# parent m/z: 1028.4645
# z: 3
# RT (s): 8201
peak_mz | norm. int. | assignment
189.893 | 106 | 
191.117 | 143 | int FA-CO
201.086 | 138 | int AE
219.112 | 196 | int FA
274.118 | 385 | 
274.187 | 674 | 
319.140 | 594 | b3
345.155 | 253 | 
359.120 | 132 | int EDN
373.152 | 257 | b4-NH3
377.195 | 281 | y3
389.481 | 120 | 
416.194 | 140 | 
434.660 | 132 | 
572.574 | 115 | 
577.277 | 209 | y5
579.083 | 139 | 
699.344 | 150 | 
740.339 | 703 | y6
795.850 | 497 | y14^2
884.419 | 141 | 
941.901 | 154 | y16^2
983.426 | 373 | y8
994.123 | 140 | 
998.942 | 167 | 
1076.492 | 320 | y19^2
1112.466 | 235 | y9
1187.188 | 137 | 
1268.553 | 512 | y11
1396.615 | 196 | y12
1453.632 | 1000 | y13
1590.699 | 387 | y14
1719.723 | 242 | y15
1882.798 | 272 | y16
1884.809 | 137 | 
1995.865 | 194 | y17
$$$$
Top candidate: GNFAAEDNIGVLYEHGQGVEQDYAEAMR, 99%
Precursor mass error: -0.3 ppm; Intensity explained: 71%; Bond coverage: 14 of 27; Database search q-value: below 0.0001; From protein: Sel1 repeat family protein (CT0958, Q8KDT6); Position in protein: 153-180; Protein's organism: Chlorobaculum tepidum; Precursor neutral mass: 3082.372 Da; Residues whose order the peaks leave open: G1-F3, A4-I9, G10-V11, G18-V19, Q21-D22, A24-E25, A26-R28

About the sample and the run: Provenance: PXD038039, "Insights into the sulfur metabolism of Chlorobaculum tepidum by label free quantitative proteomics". Sample: Chlorobaculum tepidum TLS. Experimental condition: material: whole cell lysate; time: 20 hours post incubation. Digestion protease: trypsin. Fragmentation technique: HCD.